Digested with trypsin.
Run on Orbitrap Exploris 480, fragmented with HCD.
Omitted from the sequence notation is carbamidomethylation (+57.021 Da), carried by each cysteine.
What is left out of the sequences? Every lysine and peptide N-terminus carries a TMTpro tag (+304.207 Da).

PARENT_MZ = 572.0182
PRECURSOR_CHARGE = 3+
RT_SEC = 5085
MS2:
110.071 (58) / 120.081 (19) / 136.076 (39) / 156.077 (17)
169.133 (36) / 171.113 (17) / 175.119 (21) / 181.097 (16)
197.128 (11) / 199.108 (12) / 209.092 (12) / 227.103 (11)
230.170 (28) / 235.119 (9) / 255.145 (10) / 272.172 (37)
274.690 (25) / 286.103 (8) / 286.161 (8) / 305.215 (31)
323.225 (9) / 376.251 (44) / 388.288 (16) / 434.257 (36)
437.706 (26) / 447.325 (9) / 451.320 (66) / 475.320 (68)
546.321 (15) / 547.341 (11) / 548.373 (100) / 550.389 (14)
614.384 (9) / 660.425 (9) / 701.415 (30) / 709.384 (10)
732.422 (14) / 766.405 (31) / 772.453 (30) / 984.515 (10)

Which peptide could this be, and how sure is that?
AVPEAPTPVPK [99%]

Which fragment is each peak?
y2++ 274.690 | intact tag 305.215 | b1 376.251 | a2 447.325 | y1 451.320 | b2 475.320 | y2 548.373 | b4 701.415 | b5 772.453

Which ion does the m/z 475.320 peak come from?
That peak, m/z 475.320, is b2: the first 2 residues (AV), charge 1+.

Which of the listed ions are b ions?
b1, b2, b4 and b5.

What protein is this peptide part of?
Titin (TTN, Q8WZ42), residues 11203 to 11213.